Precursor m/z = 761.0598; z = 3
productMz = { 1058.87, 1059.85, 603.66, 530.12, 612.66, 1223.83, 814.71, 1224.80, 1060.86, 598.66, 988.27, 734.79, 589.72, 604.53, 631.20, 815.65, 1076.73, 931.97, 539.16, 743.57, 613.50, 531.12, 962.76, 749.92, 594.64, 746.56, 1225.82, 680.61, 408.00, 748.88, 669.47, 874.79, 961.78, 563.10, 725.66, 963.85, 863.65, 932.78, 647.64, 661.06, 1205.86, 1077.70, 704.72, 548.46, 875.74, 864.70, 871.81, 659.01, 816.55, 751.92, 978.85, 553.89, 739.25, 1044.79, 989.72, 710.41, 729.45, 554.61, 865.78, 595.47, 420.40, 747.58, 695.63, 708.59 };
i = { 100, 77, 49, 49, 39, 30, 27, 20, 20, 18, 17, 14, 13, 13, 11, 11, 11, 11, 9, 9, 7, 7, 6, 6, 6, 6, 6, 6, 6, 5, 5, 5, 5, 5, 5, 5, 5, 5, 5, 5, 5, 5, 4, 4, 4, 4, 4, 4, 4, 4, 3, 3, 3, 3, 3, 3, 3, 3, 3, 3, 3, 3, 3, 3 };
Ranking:
  VRDFEVQDSFPFPIALSWK (prob. 99%)
PTMs: none
Precursor mass error: -0.1 ppm
Explained intensity: 67%
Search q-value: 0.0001
Measured neutral mass: 2280.158 Da
Order taken from the database: V1-V6, P13-I14, A15-L16, S17-K19
Explained peaks:
420.40 → y(3)
530.12 → y(9)^2+
539.16 → b(9)^2+
603.66 → y(10)^2+
604.53 → y(5)
612.66 → b(10)^2+
661.06 → b(11)^2+
704.72 → y(12)^2+
734.79 → b(12)^2+
746.56 → b(6)
747.58 → b(6) isotope
814.71 → y(7)
815.65 → y(7) isotope
931.97 → b(16)^2+
961.78 → y(8)
989.72 → b(8)
1058.87 → y(9)
1059.85 → y(9) isotope
1076.73 → b(9)
1077.70 → b(9) isotope
1205.86 → y(10)
1223.83 → b(10)
1224.80 → b(10) isotope

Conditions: Sample organism: Selaginella moellendorffii. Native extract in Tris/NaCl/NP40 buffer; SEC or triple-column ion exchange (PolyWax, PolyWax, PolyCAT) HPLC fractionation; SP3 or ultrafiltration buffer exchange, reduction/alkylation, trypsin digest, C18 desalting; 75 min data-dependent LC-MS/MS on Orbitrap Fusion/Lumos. The proteins underwent trypsin digestion. Mass spectrometer used: Orbitrap Fusion Lumos. Fragment masses are of low resolution, good to about 0.5 m/z.